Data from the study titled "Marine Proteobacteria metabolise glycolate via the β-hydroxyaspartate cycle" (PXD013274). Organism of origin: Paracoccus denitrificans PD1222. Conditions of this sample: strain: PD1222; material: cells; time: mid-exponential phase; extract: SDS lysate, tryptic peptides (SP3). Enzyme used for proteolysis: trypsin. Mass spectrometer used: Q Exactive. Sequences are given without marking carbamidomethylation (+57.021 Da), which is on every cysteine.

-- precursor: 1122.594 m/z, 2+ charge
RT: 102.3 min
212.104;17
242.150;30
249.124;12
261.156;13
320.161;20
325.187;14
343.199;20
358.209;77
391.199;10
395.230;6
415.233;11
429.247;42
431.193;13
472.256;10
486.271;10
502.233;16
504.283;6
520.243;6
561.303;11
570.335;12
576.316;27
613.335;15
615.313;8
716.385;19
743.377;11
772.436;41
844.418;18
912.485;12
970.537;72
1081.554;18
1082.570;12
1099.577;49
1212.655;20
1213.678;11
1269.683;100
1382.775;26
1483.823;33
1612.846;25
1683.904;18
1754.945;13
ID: LQTFAAETLGIEPTPVFAPNK [99%]
PTMs: none
Formula: C104H162N24O31
Theoretical neutral mass: 2243.1838 Da
Matched intensity: 85%
Backbone bonds with an ion: 16 of 20
Protein: Aconitase (Pden_4567, A1BAT6)
Precursor neutral mass: 2243.173 Da
Stretches of unproven order: L1-Q2, P13-T14, P15-V16, N20-K21
Explained peaks:
- 261.156: y2
- 358.209: y3
- 429.247: y4
- 576.316: y5
- 772.436: y7
- 970.537: y9
- 1099.577: y10
- 1212.655: y11
- 1269.683: y12
- 1382.775: y13
- 1483.823: y14
- 1612.846: y15
- 1683.904: y16
- 1754.945: y17
- 242.150: b2
- 343.199: b3
- 561.303: b5
- 325.187: b3-H2O
- 472.256: b4-H2O
- 615.313: b6-NH3
- 743.377: b7-H2O
- 844.418: b8-H2O
- 212.104: internal-PN
- 249.124: internal-TF
- 320.161: internal-TFA
- 391.199: internal-TFAA
- 395.230: internal-PTPV
- 415.233: internal-PVFA
- 613.335: internal-PTPVFA